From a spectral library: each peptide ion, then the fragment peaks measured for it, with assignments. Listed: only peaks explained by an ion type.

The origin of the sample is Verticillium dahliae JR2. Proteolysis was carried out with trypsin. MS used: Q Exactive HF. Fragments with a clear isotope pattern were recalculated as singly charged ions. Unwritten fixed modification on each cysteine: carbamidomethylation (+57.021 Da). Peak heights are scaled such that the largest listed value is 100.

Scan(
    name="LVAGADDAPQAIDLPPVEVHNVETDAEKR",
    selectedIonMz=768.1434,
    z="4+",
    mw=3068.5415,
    peaks={
    1719.867: (100, "y15"),
    1622.806: (19, "y14"),
    713.353: (12, "b8"),
    1198.571: (11, "y10"),
    213.160: (9, "b2"),
    938.453: (9, "b10"),
    226.119: (8, "internal PQ"),
    503.294: (7, "y4"),
    303.213: (7, "y2"),
    1237.591: (6, "b13"),
    297.155: (6, "internal APQ"),
    1061.514: (5, "y9"),
    300.157: (5, "internal AID"),
    1009.490: (5, "b11"),
    1701.844: (4, "y15-H2O"),
    947.475: (3, "y8"),
    423.224: (3, "internal DLPP"),
    642.308: (3, "b7"),
    848.417: (3, "y7"),
    974.489: (3, "y17(2+)"),
    326.171: (2, "internal DLP"),
    695.334: (2, "b8-H2O")
}
)
Probability: 99%

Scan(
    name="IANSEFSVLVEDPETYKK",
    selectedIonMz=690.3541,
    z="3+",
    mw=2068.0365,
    peaks={
    765.416: (100, "y6"),
    1221.640: (56, "y10"),
    1009.487: (46, "y8"),
    1108.555: (37, "y9"),
    157.134: (25, "a2"),
    880.439: (22, "y7"),
    1407.725: (21, "y12"),
    185.129: (19, "b2"),
    202.083: (13, "internal NS"),
    539.318: (13, "y4"),
    331.124: (13, "internal NSE"),
    438.269: (8, "y3"),
    185.165: (8, "internal VL-CO"),
    275.208: (8, "y2"),
    619.308: (7, "internal PETYK"),
    364.151: (4, "internal SEF"),
    1554.792: (4, "y13"),
    747.404: (4, "y6-H2O"),
    213.160: (4, "internal VL")
}
)
Probability: 99%

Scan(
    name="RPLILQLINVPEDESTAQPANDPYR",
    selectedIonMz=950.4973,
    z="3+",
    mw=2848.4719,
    peaks={
    832.397: (100, "y7"),
    1160.756: (80, "b10"),
    435.236: (54, "y3"),
    1689.727: (46, "y15"),
    1061.687: (38, "b9"),
    834.557: (23, "b7"),
    1031.484: (19, "y9"),
    721.475: (19, "b6"),
    471.172: (17, "internal PEDE"),
    960.449: (16, "y8"),
    342.129: (12, "internal PED"),
    1219.563: (8, "y11"),
    480.325: (7, "b4"),
    227.103: (5, "internal PE"),
    664.307: (4, "y5"),
    943.424: (3, "y8-NH3"),
    1463.616: (3, "y13"),
    283.140: (3, "internal PAN"),
    593.415: (3, "b5"),
    735.339: (2, "y6")
}
)
Probability: 99%

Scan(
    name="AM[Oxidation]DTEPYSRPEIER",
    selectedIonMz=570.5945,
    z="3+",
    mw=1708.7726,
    peaks={
    1146.589: (100, "y9"),
    1491.712: (97, "y12"),
    175.119: (71, "y1"),
    155.082: (58, "b2-CH4SO"),
    643.339: (51, "y5"),
    688.841: (50, "y11(2+)"),
    219.081: (17, "b2"),
    417.243: (15, "y3"),
    136.076: (14, "Y immonium"),
    638.322: (11, "y10(2+)")
}
)
Probability: 90%